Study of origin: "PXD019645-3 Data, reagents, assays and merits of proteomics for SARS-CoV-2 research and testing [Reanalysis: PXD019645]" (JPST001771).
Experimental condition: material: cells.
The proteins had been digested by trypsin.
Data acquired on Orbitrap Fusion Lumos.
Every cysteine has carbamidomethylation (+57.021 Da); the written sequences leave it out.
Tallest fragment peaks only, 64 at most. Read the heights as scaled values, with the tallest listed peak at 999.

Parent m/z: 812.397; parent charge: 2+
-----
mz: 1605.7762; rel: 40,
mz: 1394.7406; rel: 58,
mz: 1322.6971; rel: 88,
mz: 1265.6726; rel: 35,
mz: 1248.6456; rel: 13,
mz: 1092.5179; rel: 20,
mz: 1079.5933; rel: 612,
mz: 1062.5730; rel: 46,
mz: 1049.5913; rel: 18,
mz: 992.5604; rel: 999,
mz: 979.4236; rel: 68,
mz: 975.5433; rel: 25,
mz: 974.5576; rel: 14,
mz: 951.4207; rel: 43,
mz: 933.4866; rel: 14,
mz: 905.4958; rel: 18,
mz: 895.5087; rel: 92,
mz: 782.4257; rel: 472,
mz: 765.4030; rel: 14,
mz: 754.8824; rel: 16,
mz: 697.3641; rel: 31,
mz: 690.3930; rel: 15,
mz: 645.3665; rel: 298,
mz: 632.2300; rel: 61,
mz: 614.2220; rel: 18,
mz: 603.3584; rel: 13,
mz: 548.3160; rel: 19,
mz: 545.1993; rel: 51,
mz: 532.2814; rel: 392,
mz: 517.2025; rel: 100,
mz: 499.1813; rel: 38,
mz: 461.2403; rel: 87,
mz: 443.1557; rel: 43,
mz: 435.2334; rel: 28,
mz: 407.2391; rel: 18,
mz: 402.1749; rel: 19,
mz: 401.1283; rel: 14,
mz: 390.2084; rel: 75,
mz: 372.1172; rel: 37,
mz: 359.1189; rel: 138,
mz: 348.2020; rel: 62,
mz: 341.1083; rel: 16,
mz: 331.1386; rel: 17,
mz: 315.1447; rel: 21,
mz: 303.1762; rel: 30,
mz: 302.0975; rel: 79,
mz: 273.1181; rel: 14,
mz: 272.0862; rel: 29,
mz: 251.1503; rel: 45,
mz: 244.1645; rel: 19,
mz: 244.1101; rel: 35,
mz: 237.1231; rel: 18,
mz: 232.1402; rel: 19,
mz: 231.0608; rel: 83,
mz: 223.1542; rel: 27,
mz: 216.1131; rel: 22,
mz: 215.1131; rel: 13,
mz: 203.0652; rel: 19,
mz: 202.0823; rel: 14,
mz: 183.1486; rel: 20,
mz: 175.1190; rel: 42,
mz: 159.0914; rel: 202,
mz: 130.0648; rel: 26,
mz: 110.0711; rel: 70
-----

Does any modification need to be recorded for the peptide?
No reportable modification.

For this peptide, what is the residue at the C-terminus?
Residue: arginine (R).

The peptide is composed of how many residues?
Its length is 16 residues.

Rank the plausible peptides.
DDAGWSPLHIAASAGR 0.99

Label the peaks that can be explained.
ion	m/z
y10	992.5604
y11	1079.5933
y8	782.4257
y6	532.2814
y7	645.3665
imm(W)	159.0914
b4	359.1189
a5	517.2025
y9	895.5087
y13	1322.6971
b2	231.0608
b3	302.0975
y4	390.2084
imm(H)	110.0711
b9	979.4236
PLH internal	348.2020
b6	632.2300
b5	545.1993
y11-NH3	1062.5730
LH internal	251.1503
y1	175.1190
y12	1265.6726
y14++	697.3641
y3	303.1762
SPLH internal	435.2334
LH-CO internal	223.1542
y10-NH3	975.5433
AGW internal	315.1447
b10	1092.5179
AGWS internal	402.1749
y2	232.1402
a2	203.0652
b6-H2O	614.2220
GWS internal	331.1386
y15++	754.8824
b4-H2O	341.1083
y10-H2O	974.5576
y8-NH3	765.4030
y2-NH3	215.1131
PLHIAA internal	603.3584
y12-NH3	1248.6456

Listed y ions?
y1, y2, y3, y4, y6, y7, y8, y9, y10, y11, y12, y13, y14 and y15.

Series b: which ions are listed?
b2, b3, b4, b5, b6, b9 and b10.

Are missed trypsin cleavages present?
No missed sites.

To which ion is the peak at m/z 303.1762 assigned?
For m/z 303.1762, the assignment is y3: the last 3 residues (AGR), charge 1+.